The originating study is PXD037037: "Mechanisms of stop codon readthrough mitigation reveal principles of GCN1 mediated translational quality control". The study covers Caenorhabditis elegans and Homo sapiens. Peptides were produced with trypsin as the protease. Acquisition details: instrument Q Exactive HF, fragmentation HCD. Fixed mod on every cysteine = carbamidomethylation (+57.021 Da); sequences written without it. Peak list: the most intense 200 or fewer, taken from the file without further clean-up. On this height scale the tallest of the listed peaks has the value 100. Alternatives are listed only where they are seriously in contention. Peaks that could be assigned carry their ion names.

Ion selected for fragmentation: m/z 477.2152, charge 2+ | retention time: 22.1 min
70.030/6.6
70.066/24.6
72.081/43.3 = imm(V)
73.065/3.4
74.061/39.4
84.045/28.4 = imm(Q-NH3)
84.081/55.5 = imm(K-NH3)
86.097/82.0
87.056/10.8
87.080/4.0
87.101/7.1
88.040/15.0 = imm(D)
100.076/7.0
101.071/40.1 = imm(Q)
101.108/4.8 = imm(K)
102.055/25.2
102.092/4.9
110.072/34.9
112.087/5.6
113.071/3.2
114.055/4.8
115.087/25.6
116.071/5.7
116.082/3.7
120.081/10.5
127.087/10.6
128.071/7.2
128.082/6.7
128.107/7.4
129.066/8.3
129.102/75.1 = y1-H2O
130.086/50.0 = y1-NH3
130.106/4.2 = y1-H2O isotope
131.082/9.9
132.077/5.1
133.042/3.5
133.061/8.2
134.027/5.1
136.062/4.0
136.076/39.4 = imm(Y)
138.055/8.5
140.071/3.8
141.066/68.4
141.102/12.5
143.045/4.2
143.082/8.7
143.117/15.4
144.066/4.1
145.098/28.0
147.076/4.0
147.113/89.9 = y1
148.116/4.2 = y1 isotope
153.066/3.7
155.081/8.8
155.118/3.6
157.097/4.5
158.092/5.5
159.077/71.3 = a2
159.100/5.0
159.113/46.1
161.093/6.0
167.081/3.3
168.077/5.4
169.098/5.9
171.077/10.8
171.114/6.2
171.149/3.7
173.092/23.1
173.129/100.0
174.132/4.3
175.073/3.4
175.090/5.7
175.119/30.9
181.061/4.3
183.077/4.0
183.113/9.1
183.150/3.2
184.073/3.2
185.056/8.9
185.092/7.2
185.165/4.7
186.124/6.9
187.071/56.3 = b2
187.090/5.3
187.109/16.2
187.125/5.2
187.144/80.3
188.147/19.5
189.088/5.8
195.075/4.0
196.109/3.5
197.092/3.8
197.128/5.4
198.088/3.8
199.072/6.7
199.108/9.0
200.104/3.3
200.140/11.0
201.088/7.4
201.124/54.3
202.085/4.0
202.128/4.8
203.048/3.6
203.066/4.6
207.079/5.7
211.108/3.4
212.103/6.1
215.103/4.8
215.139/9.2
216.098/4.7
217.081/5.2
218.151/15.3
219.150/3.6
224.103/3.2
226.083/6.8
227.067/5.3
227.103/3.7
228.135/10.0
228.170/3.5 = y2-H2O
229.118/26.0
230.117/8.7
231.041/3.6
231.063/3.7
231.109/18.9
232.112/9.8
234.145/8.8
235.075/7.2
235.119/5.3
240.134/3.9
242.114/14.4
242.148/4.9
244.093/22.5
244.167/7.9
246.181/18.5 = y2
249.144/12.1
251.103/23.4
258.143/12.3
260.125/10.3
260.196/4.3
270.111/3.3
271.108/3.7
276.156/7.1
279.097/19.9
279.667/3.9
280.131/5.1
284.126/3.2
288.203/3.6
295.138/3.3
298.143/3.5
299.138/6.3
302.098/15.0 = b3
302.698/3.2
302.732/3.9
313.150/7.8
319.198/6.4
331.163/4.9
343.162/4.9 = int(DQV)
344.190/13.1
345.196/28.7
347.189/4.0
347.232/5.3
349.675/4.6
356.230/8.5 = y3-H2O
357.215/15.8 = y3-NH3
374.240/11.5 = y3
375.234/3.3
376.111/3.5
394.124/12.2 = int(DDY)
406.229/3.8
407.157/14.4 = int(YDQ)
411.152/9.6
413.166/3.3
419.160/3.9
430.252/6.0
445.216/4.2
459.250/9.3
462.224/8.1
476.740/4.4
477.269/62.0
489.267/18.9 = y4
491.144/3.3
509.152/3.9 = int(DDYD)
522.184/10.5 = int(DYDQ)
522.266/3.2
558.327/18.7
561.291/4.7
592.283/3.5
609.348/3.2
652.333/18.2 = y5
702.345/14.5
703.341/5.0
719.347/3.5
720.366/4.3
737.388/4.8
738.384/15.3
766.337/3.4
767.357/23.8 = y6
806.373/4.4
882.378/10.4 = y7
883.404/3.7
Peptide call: ADDYDQVK (0.99)
Modified residues: none | Formula: C40H60N10O17 | Calculated mass: 952.4138 Da | Matched intensity: 30% | Cleavages seen: 7 of 7 | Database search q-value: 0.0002 | Order not shown by the fragments: none